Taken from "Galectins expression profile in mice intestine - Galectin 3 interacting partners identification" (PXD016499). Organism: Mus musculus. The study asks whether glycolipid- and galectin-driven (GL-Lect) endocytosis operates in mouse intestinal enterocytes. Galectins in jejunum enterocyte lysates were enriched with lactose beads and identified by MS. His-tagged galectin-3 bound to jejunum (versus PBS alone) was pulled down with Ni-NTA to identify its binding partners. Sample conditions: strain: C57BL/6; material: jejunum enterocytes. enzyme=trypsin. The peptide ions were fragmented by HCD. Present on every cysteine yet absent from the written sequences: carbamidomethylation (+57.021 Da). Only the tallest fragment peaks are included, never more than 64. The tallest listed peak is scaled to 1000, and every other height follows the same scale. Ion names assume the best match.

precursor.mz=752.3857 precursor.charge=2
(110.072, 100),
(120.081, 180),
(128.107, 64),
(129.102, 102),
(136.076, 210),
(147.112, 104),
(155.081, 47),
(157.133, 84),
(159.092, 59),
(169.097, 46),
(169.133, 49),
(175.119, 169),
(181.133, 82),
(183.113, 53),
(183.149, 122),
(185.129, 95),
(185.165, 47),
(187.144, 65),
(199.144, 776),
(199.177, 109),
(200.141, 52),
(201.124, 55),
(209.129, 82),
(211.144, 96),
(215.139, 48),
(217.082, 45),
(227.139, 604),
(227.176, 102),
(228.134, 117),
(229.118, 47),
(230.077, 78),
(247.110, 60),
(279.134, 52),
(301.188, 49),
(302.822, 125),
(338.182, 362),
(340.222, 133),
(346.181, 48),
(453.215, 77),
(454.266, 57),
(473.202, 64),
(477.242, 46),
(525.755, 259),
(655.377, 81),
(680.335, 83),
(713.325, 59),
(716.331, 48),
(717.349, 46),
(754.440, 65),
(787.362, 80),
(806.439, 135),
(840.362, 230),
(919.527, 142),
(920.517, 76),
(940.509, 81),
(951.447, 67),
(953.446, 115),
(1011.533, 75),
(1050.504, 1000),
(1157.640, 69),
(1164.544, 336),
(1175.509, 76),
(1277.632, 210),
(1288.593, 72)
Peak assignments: y1 at 175.12, y2 at 338.18, y5 at 680.34, y6 at 840.36, y7 at 953.45, y8 at 1050.50, y8++ at 525.76, y9 at 1164.54, y10 at 1277.63, b2 at 227.14, b3 at 340.22, b4 at 454.27, b2-H2O at 209.13, a2 at 199.14, PL-CO internal at 183.15, LN-CO internal at 200.14, PL internal at 211.14, IL internal at 227.18, LN internal at 228.13, PLCQVD internal at 713.33, Imm-Y at 136.08
Sequences that fit:
#1 [Acetyl]-AILNPLCQVDYR, medium
Measured neutral mass: 1502.757 Da